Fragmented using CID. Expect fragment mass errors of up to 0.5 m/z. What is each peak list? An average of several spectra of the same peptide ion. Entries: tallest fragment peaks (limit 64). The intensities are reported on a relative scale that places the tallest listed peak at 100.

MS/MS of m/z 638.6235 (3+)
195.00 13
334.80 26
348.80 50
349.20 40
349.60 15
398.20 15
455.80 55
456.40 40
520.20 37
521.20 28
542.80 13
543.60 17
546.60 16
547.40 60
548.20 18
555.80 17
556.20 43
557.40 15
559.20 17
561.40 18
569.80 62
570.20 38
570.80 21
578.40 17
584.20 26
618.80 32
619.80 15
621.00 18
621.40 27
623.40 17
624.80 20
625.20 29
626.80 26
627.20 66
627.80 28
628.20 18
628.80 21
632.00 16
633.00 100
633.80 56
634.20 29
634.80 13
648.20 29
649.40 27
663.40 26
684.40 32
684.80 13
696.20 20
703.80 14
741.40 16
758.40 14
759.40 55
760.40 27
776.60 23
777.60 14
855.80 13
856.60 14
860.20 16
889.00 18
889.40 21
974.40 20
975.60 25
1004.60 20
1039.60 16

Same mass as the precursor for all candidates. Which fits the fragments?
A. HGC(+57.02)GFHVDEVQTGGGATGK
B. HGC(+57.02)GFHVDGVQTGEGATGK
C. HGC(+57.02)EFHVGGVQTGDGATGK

(A)

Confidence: confident
Annotated peaks: b2 (195.00), b6^2 (348.80), b7^2 (398.20), b8^2 (455.80), b9^2 (520.20), y7 (547.40), b5 (559.20), b10^2 (569.80), precursor-H2O^3 (633.00), y8 (648.20), b12^2 (684.40), b6 (696.20), b14^2 (741.40), b17^2 (855.80), y18^2 (889.40), y11 (1004.60), b9 (1039.60)